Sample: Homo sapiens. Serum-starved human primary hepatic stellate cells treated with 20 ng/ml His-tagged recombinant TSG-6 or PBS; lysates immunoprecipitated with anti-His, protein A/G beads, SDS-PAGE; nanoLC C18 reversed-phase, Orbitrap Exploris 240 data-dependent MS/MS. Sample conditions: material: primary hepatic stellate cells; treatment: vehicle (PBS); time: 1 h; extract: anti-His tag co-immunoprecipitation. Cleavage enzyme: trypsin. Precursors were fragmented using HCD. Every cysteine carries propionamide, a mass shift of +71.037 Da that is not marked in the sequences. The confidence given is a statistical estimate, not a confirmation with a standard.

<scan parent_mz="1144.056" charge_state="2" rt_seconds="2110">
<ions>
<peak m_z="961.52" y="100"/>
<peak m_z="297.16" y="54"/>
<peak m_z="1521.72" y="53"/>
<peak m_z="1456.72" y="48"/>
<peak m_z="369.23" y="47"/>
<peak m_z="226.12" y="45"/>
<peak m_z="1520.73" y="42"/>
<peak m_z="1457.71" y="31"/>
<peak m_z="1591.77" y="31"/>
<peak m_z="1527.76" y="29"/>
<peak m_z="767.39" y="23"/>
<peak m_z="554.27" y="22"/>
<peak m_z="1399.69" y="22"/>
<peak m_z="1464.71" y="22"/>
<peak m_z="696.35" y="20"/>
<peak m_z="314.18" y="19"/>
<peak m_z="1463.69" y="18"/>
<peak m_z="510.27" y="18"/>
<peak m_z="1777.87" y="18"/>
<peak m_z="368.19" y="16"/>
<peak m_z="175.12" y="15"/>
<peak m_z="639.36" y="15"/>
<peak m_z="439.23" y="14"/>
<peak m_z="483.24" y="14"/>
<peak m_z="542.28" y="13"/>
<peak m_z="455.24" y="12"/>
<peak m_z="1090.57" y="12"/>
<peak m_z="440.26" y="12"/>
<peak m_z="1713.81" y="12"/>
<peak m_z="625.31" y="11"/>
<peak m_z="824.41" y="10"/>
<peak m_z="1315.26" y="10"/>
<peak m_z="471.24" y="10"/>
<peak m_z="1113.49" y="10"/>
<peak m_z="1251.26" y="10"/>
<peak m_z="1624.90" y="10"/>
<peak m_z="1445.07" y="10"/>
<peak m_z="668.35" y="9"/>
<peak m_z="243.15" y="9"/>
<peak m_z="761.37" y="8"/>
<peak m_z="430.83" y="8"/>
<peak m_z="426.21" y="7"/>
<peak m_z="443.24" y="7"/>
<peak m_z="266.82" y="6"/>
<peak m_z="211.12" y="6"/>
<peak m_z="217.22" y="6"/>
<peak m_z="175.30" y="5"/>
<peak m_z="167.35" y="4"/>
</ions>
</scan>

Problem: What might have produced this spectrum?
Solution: AAAPQAWAGPM(ox)EEPPQAQAPPR 0.99

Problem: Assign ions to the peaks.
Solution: 175.12 y_1+, 226.12 int. AGP, 297.16 int. APQ, 368.19 int. AAPQ, 369.23 y_3+, 439.23 b_5+, 440.26 y_4+, 483.24 int. PQAW, 510.27 b_6+, 554.27 int. PQAWA, 639.36 y_6+, 696.35 b_7+, 767.39 b_8+, 824.41 b_9+, 961.52 y_9+, 1090.57 y_10+, 1456.72 y_14-CH4SO+, 1463.69 y_13+, 1520.73 y_14+, 1521.72 y_14+ 13C, 1527.76 y_15-CH4SO+, 1591.77 y_15+

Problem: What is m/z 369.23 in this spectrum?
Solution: m/z 369.23 is assigned as y_3+, that is, the last 3 residues (PPR), charge 1+.

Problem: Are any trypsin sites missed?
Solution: None present.

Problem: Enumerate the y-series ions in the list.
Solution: y1, y3, y4, y6, y9, y10, y13, y14 and y15.

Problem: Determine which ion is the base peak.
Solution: m/z 961.52: y_9+, the last 9 residues (PPQAQAPPR), charge 1+.